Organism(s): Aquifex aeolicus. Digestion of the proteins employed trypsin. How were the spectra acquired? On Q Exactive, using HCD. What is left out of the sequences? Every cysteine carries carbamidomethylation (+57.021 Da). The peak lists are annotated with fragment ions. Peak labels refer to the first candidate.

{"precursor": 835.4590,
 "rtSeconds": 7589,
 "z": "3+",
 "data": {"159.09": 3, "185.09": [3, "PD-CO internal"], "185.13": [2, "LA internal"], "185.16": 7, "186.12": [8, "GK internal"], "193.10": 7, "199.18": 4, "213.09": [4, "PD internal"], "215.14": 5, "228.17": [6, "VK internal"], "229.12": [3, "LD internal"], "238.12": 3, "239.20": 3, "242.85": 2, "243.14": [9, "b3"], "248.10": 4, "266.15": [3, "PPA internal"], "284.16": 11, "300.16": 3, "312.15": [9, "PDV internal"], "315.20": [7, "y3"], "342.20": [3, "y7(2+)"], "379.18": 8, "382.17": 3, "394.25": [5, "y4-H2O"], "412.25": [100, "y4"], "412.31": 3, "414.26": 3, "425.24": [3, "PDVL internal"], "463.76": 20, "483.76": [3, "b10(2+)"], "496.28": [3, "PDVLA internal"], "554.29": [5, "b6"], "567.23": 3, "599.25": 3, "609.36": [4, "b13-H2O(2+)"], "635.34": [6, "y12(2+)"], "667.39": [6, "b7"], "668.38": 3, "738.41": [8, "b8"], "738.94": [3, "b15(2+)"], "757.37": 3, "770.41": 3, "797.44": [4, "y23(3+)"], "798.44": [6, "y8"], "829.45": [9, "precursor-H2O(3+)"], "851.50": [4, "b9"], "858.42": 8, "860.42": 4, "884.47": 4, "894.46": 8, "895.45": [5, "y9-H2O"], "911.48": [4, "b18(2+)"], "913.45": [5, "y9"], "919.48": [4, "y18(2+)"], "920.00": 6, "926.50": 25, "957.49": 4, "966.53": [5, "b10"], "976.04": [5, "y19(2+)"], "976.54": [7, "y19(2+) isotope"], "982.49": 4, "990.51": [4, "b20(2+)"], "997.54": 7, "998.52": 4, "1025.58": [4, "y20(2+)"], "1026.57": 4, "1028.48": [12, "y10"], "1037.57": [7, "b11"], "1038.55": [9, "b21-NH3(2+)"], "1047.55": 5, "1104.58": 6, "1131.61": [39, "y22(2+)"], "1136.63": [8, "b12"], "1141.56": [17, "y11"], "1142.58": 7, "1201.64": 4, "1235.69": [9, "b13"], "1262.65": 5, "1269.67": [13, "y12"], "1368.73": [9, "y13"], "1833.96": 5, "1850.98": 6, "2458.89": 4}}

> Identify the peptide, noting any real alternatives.
GGKPDVLALDAVVKIDDDASIPPAK
ID confidence: firm